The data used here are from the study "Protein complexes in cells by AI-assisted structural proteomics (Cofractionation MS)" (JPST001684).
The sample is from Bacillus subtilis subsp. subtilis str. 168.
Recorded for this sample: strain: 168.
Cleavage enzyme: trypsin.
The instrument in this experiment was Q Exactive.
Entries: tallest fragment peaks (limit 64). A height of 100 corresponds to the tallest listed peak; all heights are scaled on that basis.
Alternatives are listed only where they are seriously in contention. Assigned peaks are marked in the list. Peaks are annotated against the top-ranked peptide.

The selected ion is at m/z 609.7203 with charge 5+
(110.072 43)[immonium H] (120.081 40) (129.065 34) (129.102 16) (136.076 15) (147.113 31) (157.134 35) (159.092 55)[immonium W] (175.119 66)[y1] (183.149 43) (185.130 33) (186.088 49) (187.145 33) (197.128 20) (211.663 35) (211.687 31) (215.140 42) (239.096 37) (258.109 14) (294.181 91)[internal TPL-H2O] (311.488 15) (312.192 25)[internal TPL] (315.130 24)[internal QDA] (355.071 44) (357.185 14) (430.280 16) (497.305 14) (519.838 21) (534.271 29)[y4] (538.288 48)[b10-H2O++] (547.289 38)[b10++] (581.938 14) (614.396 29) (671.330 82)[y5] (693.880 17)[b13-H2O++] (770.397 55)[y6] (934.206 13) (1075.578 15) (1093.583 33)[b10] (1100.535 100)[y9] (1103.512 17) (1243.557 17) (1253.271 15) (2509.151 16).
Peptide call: IGRTHLQDATPLTLGQEISGWVHMLDR 60%
Observed mass: 3043.565 Da